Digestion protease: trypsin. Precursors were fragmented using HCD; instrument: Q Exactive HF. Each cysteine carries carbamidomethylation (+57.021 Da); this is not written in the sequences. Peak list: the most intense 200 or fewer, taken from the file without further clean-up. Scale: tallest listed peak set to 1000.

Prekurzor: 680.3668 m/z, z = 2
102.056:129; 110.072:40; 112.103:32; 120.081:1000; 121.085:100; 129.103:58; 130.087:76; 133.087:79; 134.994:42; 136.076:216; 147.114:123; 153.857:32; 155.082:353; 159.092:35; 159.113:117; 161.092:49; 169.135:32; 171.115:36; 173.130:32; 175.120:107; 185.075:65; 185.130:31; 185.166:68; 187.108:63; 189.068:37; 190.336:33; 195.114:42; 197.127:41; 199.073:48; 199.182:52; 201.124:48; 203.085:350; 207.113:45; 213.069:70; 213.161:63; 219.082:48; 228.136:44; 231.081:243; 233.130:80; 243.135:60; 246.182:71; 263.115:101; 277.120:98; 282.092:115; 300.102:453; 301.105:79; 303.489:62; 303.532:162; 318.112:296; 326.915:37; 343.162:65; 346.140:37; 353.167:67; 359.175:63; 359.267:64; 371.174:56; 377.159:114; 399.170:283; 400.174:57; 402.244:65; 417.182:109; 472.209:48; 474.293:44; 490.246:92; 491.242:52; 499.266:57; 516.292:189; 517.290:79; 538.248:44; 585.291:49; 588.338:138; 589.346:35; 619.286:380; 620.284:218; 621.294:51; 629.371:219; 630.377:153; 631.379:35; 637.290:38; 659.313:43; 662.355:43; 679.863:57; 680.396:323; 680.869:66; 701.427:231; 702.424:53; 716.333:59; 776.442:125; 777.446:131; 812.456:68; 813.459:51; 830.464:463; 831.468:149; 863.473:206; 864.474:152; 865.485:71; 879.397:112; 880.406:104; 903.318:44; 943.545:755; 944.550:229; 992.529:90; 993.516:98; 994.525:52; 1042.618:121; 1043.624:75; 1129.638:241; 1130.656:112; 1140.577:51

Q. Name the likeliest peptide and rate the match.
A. {"[Delta:H(2)C(2)]-GM[Oxidation]SVLELNDLVK": "85%"}

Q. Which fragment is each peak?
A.
943.545: y8
830.464: y7
300.102: b3-H2O
203.085: a2
318.112: b3
399.170: b4-H2O
231.081: b2
701.427: y6
944.550: y8 iso1
831.468: y7 iso1
588.338: y5
102.056: Imm-E
147.114: y1
1042.618: y9
417.182: b4
301.105: b3-H2O iso1
130.087: y1-NH3
1043.624: y9 iso1
246.182: y2
213.069: b2-H2O
812.456: y7-H2O
343.162: int LND
359.267: y3
129.103: y1-H2O
400.174: b4-H2O iso1
702.424: y6 iso1
813.459: y7-H2O iso1
472.209: int ELND
474.293: y4
659.313: b6
589.346: y5 iso1

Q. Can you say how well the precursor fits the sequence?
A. Referenced to the computed m/z of 680.3631, the error is +5.5 ppm.

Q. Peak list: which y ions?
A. y1, y2, y3, y4, y5, y6, y7, y8 and y9.